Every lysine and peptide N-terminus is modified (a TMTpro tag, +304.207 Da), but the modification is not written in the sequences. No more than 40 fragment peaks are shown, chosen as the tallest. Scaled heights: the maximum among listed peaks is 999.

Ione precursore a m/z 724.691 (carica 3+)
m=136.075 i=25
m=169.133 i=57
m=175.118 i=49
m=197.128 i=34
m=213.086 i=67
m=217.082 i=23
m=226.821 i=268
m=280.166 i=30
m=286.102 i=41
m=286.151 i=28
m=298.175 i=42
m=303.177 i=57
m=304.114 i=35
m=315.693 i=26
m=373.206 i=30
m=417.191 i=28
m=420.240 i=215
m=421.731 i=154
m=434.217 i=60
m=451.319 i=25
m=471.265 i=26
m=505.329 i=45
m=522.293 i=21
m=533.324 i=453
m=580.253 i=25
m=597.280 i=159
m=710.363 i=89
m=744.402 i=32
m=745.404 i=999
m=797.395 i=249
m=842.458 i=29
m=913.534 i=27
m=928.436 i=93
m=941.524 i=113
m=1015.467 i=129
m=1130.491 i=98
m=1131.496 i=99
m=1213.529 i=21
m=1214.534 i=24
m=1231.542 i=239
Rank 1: DIPDPVTDSMSLYMGAR (almost certain, 99%)
Elemental formula: C87[13C]7H151N21[15N]2O31S2
Theoretical neutral mass: 2171.0563 Da
Share of listed intensity explained: 86%
Cleavages seen: 14 of 16
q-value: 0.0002
Residues the ladder does not order: P3-D4, G15-A16
Marked peaks:
136.075: imm(Y)
169.133: int. PV-CO
175.118: y1
197.128: int. PV
213.086: int. PD
217.082: int. TD
280.166: int. PVT-H2O
286.102: int. TDS-H2O
286.151: y3-NH3
298.175: int. PVT
303.177: y3
304.114: int. TDS
417.191: y4-NH3
420.240: b1
434.217: y4
505.329: a2
533.324: b2
580.253: y5-NH3
597.280: y5
710.363: y6
745.404: b4
797.395: y7
842.458: b5
913.534: a6
928.436: y8
941.524: b6
1015.467: y9
1130.491: y10
1131.496: y10 iso1
1213.529: y11-H2O
1214.534: y11-H2O iso1
1231.542: y11

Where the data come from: Sample source (organism): Bdellovibrio bacteriovorus HD100. Experimental condition: strain: HD100 and K-12 MG1655; material: cell pellet; genotype: wild type; medium: Ca/HEPES buffer. The enzyme used for digestion was trypsin. Instrument used: Orbitrap Fusion Lumos.